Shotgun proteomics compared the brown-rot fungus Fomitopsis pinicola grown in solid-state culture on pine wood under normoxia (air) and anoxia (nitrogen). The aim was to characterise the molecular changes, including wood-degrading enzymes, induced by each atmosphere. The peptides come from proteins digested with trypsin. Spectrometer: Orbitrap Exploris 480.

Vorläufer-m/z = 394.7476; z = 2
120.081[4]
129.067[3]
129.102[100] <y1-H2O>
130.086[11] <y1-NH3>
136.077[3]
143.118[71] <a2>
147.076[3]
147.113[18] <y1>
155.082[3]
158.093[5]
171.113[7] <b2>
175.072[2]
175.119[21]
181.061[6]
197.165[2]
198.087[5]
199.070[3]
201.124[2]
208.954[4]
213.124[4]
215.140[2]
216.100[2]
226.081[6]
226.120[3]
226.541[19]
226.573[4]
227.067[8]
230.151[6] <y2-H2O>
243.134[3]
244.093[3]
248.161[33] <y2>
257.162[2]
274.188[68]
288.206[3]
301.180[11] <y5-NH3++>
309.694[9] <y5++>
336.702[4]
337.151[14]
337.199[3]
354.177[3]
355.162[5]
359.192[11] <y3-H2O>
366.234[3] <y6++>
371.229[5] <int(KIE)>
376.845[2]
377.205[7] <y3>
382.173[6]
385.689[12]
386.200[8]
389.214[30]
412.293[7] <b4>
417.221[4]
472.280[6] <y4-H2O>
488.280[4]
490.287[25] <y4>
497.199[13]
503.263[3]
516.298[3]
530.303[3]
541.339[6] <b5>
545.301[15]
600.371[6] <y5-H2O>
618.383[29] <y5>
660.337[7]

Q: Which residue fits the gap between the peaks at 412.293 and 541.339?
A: Gap of 129.046 observed, consistent with residue mass 129.043 for glutamate (E).

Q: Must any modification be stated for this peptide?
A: None to report.

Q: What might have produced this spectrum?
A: GLKIETK
P(correct): 0.99

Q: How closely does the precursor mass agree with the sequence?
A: Theoretical m/z 394.7475; mass error +0.4 ppm.

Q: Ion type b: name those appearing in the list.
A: b2, b4 and b5.

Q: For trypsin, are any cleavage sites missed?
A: 1, after K3.

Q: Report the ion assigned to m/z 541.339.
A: The ion observed at m/z 541.339 is b5. It represents the first 5 residues (GLKIE), charge 1+.